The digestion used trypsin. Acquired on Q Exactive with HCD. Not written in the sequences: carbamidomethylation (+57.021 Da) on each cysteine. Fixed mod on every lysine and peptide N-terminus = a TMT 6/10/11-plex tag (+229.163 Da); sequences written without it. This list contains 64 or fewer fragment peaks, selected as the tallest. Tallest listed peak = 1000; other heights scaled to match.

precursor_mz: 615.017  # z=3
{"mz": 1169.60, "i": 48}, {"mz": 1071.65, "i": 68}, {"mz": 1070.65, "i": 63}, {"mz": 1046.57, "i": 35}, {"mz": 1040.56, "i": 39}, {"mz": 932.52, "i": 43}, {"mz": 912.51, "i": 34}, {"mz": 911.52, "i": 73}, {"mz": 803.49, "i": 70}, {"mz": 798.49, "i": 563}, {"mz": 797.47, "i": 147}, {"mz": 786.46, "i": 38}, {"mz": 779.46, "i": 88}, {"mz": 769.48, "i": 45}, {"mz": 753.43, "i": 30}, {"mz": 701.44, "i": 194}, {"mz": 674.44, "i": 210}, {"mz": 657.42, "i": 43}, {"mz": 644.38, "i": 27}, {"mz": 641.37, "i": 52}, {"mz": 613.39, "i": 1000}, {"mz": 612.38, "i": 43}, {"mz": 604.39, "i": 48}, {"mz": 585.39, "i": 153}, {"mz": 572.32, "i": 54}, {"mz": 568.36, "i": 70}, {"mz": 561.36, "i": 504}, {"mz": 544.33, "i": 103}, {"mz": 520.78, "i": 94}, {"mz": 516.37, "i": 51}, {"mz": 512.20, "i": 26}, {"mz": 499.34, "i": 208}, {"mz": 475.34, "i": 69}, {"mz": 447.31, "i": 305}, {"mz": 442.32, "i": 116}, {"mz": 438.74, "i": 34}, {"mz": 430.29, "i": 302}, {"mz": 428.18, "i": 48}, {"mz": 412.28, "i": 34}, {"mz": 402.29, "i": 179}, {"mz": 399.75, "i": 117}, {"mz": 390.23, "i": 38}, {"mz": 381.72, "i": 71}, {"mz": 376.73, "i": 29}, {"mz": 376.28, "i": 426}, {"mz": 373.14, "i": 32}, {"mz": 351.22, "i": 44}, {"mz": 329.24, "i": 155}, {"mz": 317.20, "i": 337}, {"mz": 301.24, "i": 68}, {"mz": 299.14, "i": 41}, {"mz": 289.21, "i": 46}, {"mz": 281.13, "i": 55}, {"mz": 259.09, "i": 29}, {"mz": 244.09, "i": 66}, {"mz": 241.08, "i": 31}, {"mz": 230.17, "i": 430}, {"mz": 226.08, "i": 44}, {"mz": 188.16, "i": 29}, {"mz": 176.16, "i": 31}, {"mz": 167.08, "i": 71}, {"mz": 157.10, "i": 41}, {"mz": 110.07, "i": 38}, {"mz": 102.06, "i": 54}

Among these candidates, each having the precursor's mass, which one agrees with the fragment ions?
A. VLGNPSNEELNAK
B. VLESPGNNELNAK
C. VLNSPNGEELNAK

Answer: A
Series b and y, matched ions: 15 for A, 9 for B and 11 for C.

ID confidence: 0.99
Peak labels: y1+ (376.28), y2+ (447.31), y3+ (561.36), y4+ (674.44), y5+ (803.49), y6+ (932.52), y7+ (1046.57), b1+ (329.24), b2+ (442.32), b3+ (499.34), b4+ (613.39), b6+ (797.47), b7+ (911.52), b8+ (1040.56), b9+ (1169.60), y2-NH3+ (430.29), y3-NH3+ (544.33), y4-NH3+ (657.42), y5-NH3+ (786.46), b6-H2O+ (779.46), a1+ (301.24), a4+ (585.39), a6+ (769.48), int. NE-H2O (226.08), int. EE-H2O (241.08), int. NE (244.09), int. EE (259.09), int. NPS-H2O (281.13), int. NPS (299.14), int. NEE (373.14), int. PSNE (428.18), Imm-E (102.06), intact tag (230.17)